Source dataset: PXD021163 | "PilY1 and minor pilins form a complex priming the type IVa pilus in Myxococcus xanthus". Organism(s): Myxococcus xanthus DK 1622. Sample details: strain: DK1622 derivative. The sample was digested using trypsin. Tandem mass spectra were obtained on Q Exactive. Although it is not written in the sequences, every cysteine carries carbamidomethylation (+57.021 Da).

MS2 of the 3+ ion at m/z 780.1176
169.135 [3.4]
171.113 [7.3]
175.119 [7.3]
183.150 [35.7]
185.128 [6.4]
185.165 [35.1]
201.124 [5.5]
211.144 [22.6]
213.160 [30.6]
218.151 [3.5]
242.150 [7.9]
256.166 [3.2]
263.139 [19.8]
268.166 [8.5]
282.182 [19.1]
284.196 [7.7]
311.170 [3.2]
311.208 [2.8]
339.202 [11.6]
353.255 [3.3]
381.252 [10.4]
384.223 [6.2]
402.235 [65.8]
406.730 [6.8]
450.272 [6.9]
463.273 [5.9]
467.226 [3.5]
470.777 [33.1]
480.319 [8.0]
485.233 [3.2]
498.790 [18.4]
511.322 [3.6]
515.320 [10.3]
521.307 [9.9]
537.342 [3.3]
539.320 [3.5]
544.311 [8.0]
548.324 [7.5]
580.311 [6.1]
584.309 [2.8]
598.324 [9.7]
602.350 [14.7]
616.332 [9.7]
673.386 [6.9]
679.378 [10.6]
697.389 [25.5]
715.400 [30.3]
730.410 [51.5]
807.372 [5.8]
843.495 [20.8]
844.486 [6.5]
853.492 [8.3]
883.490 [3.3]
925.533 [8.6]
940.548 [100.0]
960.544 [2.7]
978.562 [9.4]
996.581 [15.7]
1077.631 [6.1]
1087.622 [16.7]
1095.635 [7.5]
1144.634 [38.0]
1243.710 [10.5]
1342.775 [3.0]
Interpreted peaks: 218.151 = y2 +AK, 402.235 = y4 +PS, 515.320 = y5 +L, 602.350 = y6 +S, 673.386 = y7 +A, 730.410 = y8 +G, 843.495 = y9 +L, 940.548 = y10 +P, 470.777 = y10 2+, 1087.622 = y11 +F, 544.311 = y11 2+, 1144.634 = y12 +G, 1243.710 = y13 +V, 1342.775 = y14 +V, 213.160 = b2 +VL, 284.196 = b3 +A, 616.332 = b7, 715.400 = b8 +V, 925.533 = b10 +PI, 996.581 = b11 +A, 1095.635 = b12 +V, 201.124 = y2-NH3, 384.223 = y4-H2O, 853.492 = y18-NH3 2+, 598.324 = b7-H2O, 697.389 = b8-H2O, 978.562 = b11-H2O, 1077.631 = b12-H2O, 185.165 = a2, 171.113 = int. AV, 183.150 = int. PI-CO, 185.128 = int. LA, 211.144 = int. PI, 242.150 = int. LAG, 256.166 = int. VVG, 268.166 = int. PLG, 282.182 = int. PIA, 339.202 = int. PLGA, 381.252 = int. VPIA, 480.319 = int. PIAVV, 537.342 = int. PIAVVG, 539.320 = int. PLGASL
ID: VLAGSSTVPIAVVGFPLGASLPSAK
Confidence: 99%
PTMs: none
Formula: C108H180N26O31
Calculated mass: 2337.3308 Da
Matched intensity: 84%
Species: Myxococcus xanthus
Observed mass: 2337.331 Da